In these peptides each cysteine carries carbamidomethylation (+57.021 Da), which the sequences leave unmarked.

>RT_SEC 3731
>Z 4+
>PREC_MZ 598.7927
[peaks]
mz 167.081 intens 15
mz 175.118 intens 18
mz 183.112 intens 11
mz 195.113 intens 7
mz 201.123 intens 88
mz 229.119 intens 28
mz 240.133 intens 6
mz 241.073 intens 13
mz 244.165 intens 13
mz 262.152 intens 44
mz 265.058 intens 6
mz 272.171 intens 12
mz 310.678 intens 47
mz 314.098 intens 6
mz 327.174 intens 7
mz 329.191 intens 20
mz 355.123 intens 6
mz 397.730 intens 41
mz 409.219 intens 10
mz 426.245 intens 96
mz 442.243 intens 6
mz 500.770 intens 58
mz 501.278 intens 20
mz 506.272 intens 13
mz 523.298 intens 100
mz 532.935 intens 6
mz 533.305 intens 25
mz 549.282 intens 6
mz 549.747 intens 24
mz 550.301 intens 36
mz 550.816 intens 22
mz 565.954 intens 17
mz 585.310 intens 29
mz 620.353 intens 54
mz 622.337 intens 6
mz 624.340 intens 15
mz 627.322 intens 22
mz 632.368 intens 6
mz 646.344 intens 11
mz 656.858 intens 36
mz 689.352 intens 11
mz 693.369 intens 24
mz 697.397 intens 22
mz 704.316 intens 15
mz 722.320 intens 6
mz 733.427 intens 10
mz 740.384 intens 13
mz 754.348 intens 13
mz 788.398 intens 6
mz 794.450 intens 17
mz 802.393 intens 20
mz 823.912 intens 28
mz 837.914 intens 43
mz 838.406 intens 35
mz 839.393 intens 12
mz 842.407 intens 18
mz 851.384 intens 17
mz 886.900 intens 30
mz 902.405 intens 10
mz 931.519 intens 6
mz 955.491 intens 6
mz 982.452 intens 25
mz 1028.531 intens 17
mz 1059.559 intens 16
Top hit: DLEAAGAERS[Phospho]PRPEAAAPPPGPR [good]
Chemical formula: C98H159N32O36P
Theoretical neutral mass: 2391.1332 Da
Precursor mass error: +3.5 ppm
Matched intensity: 52%
Taxon: Macaca mulatta
Order not fixed by the main ion series: D1-L2, E3-S10, P11-R12, P13-A16
Fragment annotation:
175.12: y1
195.11: int(PP)
201.12: a2
229.12: b2
240.13: int(AAP)
262.15: y5^2
265.06: int(S[Phospho]P)
272.17: y2
310.68: y6^2
329.19: y3
409.22: y4-NH3
426.25: y4
506.27: y5-NH3
523.30: y5
620.35: y6
656.86: y13^2
802.39: b16-H3PO4^2
837.91: b17-H3PO4^2
851.38: b16^2
886.90: b17^2
982.45: b10-H3PO4
1059.56: y11

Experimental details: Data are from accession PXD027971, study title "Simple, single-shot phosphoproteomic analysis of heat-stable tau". Species in the dataset: Macaca mulatta and Rattus norvegicus. Experimental condition: material: dorsolateral prefrontal cortex; time: 25.3 years of age; age group: aged; extract: heat-stable fraction, TiO2 phosphopeptide enrichment. The sample was digested using trypsin. Run on Q Exactive.